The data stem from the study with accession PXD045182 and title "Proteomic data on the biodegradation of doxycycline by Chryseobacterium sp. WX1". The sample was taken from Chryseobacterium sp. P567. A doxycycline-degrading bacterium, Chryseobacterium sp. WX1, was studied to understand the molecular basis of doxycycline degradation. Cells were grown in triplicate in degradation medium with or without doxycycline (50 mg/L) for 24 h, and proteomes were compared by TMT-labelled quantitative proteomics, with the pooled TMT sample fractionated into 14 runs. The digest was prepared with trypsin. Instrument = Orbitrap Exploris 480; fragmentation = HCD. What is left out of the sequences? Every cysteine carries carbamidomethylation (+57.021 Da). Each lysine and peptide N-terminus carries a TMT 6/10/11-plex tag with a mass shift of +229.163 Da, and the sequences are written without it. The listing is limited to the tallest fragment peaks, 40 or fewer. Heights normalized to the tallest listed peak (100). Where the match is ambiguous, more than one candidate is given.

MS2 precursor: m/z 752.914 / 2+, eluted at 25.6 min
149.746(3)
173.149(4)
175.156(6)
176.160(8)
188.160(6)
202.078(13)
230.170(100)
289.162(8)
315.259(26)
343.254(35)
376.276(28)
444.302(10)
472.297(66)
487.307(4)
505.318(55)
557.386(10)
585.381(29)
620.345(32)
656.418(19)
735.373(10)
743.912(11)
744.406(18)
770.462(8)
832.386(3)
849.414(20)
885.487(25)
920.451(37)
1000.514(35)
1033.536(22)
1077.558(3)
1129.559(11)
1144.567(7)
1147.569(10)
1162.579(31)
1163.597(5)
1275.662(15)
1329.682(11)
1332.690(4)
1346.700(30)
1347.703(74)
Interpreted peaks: 376.276 y1, 505.318 y2, 620.345 y3, 735.373 y4, 849.414 y5, 920.451 y6, 1033.536 y7, 1162.579 y8, 343.254 b1, 472.297 b2, 585.381 b3, 656.418 b4, 770.462 b5, 885.487 b6, 1000.514 b7, 1129.559 b8, 487.307 y2-H2O, 832.386 y5-NH3, 1144.567 y8-H2O, 315.259 a1, 444.302 a2, 557.386 a3, 743.912 parent-H2O^2, 744.406 parent-NH3^2, 230.170 cleaved tag
ID: IEIANDDEK (prob. 99%)
Monoisotopic mass: 1503.8186 Da
Share of listed intensity explained: 77%
Backbone bonds with an ion: 8 of 8
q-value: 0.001
Protein match: Peptide chain release factor 2 (prfB, A0A5R9PND7)
Neutral mass: 1503.813 Da
Order taken from the database: none